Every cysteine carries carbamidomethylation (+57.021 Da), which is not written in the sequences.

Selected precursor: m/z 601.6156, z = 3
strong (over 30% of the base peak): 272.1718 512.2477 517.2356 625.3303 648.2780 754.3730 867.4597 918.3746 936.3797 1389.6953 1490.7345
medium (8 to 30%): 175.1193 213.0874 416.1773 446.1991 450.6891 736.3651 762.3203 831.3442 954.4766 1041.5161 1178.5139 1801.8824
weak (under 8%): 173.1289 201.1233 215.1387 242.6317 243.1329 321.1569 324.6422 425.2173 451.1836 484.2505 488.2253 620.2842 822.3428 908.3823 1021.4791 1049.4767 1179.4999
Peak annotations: y6+ (754.3730), y5+ (625.3303), y4+ (512.2477), b6+ (648.2780), b9-H2O+ (918.3746), y7+ (867.4597), b9+ (936.3797), b5+ (517.2356), b7+ (762.3203), y8+ (954.4766), b4+ (446.1991), y1+ (175.1193), y9+ (1041.5161), b11+ (1178.5139), b8-H2O+ (831.3442), b8-H2O++ (416.1773), y6-H2O+ (736.3651), a6+ (620.2842), b10+ (1049.4767), y3+ (425.2173), internal-IE (243.1329), internal-SI-CO (173.1289), a10+ (1021.4791), b6++ (324.6422), internal-IE-CO (215.1387), internal-SI (201.1233), y2-NH3+ (321.1569)
Plausible peptides:
1. RSSDAMNSSIEISSYR: almost certain, 99%
Molecular formula: C72H119N23O29S
Calculated monoisotopic mass: 1801.8265 Da
Bonds covered: 11 of 15
Source protein: Nuclear cap-binding protein subunit 2 (LOC113492717, A0A7E5VD08)
Location: 3-18
Precursor neutral mass: 1801.825 Da

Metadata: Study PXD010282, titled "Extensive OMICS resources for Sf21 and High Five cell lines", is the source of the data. The study's record names Spodoptera frugiperda and Trichoplusia ni. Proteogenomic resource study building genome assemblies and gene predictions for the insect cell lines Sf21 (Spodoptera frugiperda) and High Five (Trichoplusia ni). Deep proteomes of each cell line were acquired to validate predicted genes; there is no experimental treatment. The sample: strain: High Five; material: cells; extract: tryptic peptides, high pH reversed-phase prefractionated; method: MaxQuant Andromeda peak list, HCD FTMS. enzyme=trypsin. Fragments with a clear isotope pattern were recalculated as singly charged ions.